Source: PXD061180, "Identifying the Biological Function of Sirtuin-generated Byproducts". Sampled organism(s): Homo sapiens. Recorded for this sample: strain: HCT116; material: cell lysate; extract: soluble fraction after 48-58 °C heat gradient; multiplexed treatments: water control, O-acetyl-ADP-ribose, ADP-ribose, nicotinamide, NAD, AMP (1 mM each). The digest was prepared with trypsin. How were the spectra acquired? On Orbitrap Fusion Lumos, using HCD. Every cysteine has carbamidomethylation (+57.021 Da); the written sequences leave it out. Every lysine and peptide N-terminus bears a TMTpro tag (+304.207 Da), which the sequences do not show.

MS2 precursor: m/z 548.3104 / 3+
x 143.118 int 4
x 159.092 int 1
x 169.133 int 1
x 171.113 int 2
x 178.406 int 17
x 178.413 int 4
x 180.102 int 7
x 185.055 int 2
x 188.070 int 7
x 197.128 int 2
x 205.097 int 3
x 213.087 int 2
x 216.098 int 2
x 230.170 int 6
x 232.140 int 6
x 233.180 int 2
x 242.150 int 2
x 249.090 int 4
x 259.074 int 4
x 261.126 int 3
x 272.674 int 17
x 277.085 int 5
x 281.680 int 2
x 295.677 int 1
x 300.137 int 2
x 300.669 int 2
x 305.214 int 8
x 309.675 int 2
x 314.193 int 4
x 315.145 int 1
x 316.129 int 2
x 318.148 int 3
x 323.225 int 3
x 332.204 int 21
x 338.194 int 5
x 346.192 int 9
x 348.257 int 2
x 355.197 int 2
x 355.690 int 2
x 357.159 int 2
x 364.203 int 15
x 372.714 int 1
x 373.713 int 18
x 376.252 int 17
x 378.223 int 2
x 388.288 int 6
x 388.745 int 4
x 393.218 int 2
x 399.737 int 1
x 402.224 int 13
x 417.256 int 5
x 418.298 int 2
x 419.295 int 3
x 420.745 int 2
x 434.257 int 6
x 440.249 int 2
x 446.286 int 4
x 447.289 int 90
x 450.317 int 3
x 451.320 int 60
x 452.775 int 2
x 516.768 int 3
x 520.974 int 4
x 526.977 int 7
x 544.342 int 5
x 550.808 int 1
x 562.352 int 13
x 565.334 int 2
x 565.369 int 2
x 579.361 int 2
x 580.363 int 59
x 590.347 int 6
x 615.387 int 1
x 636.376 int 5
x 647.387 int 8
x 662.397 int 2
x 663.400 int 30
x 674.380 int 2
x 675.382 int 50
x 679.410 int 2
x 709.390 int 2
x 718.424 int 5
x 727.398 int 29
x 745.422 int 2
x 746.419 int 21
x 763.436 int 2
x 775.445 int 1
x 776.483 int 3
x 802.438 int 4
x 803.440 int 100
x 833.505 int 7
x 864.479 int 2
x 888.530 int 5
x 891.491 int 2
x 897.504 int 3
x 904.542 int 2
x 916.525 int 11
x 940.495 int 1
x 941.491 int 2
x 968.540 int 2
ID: AAPMAGLM[Oxidation]EK (confidence 0.99)
Modifications: oxidation on M8; Elemental formula: C59[13C]14H125N13[15N]4O20S2; Bonds covered: 9 of 9
Assigned peaks: [(451.320, "y1+"), (580.363, "y2+"), (727.398, "y3+"), (364.203, "y3++"), (420.745, "y4++"), (897.504, "y5+"), (968.540, "y6+"), (376.252, "b1+"), (447.289, "b2+"), (544.342, "b3+"), (675.382, "b4+"), (746.419, "b5+"), (803.440, "b6+"), (916.525, "b7+"), (562.352, "y2-H2O+"), (281.680, "y2-H2O++"), (663.400, "y3-CH4SO+"), (709.390, "y3-H2O+"), (332.204, "y3-CH4SO++"), (355.197, "y3-H2O++"), (355.690, "y3-NH3++"), (776.483, "y4-CH4SO+"), (388.745, "y4-CH4SO++"), (833.505, "y5-CH4SO+"), (440.249, "y5-H2O++"), (904.542, "y6-CH4SO+"), (348.257, "a1+"), (419.295, "a2+"), (647.387, "a4+"), (718.424, "a5+"), (775.445, "a6+"), (888.530, "a7+"), (526.977, "p-CH4SO+++"), (143.118, "int GL-CO"), (171.113, "int GL"), (242.150, "int AGL"), (249.090, "int M[Oxidation]E-CO"), (259.074, "int M[Oxidation]E-H2O"), (261.126, "int LM[Oxidation]"), (277.085, "int M[Oxidation]E"), (300.137, "int APM"), (318.148, "int GLM[Oxidation]"), (357.159, "int PMAG"), (305.214, "cleaved tag")]